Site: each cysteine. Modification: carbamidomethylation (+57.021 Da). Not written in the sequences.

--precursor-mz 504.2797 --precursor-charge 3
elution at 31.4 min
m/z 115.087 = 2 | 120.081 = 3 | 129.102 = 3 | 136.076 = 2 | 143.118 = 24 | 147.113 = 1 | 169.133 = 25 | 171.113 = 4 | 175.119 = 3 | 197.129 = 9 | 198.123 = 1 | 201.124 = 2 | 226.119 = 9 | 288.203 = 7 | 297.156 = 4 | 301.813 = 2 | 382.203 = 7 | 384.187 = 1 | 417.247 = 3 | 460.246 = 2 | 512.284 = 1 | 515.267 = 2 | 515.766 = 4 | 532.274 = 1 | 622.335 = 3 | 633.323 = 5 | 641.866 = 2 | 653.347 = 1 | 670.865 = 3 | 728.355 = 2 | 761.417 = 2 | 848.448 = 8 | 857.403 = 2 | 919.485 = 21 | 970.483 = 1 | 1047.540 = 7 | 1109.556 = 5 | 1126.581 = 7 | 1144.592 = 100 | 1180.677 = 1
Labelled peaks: 1144.59 (y10+), 169.13 (int. PV-CO), 143.12 (a2+), 919.49 (y8+), 197.13 (int. PV), 226.12 (int. PQ), 848.45 (y7+), 1047.54 (y9+), 288.20 (y2+), 1126.58 (y10-H2O+), 633.32 (y5+), 171.11 (b2+), 515.77 (y9-NH3++), 297.16 (int. PQA), 417.25 (y3+), 622.34 (y11++), 670.87 (y12++), 175.12 (y1+), 761.42 (y6+), 515.27 (y9-H2O++), 460.25 (y8++), 512.28 (int. PQASK), 532.27 (y4+), 384.19 (int. PQAS), 198.12 (int. PQ-CO)
Candidates, best first:
1. GIPVPQASKTDELR, high, 99%
Chemical formula: C65H111N19O22
Mass error: +1.4 ppm
Bond coverage: 12 of 13
Neutral mass: 1509.817 Da
Residues the ladder does not order: G1-I2

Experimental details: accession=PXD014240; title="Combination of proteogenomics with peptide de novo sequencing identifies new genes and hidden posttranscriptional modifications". The sample is from Sordaria macrospora. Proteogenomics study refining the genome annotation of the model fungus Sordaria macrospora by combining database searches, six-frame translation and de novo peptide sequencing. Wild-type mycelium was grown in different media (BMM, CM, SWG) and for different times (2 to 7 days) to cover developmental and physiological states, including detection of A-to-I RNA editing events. Recorded for this sample: strain: R19027 (wild type); genotype: wild type; genome: PRJNA391581; material: mycelium; time: 7 days; medium: BMM liquid medium; method: trypsin digestion, pH 8. Protease: trypsin.